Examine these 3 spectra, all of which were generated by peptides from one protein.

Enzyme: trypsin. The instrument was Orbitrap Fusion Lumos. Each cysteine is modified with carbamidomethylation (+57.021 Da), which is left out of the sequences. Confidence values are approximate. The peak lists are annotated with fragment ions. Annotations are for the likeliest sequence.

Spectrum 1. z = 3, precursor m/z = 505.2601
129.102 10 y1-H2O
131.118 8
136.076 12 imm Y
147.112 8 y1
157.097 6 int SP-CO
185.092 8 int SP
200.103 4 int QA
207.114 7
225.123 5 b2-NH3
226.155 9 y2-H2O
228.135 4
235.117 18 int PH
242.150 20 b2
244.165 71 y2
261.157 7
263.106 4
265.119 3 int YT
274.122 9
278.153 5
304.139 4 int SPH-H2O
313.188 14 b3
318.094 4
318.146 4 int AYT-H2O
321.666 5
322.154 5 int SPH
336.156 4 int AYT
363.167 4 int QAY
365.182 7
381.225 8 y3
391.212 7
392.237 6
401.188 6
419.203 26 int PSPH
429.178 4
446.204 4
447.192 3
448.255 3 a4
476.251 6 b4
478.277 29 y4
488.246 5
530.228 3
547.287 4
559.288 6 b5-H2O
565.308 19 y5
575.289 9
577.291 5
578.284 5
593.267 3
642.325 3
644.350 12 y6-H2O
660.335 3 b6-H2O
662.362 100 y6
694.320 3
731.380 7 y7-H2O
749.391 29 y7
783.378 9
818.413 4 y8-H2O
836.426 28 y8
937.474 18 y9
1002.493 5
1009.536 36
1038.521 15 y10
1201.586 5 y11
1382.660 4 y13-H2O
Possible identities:
#1 IQAYTTSSPSPHPK (almost certain, 99%)

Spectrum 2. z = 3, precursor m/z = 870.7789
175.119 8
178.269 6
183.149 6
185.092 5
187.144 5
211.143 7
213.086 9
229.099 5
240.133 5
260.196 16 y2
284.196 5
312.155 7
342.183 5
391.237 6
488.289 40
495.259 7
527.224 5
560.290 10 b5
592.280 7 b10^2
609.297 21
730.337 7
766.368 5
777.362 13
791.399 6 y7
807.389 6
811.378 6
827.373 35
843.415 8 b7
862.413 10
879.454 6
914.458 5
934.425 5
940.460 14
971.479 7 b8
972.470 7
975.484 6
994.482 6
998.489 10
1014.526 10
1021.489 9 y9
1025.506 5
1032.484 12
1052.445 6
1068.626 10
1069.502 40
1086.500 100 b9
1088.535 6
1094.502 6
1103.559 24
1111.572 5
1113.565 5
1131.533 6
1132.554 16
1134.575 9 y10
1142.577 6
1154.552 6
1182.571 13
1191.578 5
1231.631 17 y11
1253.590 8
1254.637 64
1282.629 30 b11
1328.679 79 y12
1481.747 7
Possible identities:
#1 GAFQRPWQDPVPPLTESSDIEIK (almost certain, 99%)

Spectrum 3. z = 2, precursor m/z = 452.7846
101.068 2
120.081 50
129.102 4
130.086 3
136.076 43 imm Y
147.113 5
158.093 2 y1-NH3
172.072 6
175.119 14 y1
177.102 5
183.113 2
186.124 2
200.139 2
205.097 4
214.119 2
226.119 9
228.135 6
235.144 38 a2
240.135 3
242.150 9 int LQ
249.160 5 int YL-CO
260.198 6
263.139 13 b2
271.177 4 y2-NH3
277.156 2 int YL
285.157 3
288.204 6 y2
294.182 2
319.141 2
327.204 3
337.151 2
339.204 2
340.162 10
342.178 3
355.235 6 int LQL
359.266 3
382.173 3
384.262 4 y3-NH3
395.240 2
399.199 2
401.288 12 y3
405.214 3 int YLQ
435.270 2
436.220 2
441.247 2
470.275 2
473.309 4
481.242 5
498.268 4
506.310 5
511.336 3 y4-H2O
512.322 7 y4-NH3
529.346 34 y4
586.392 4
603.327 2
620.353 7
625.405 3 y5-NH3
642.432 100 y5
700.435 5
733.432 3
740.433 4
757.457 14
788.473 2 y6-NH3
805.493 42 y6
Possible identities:
#1 VYLQLLR (almost certain, 99%)

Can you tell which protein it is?
Presequence protease, mitochondrial (g.24764, A0A1B6G634, Cuerna arida).

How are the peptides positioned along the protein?
VYLQLLR (175-181), GAFQRPWQDPVPPLTESSDIEIK (254-276), IQAYTTSSPSPHPK (534-547).

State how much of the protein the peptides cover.
Sequence coverage: 44/1026 residues, 4%.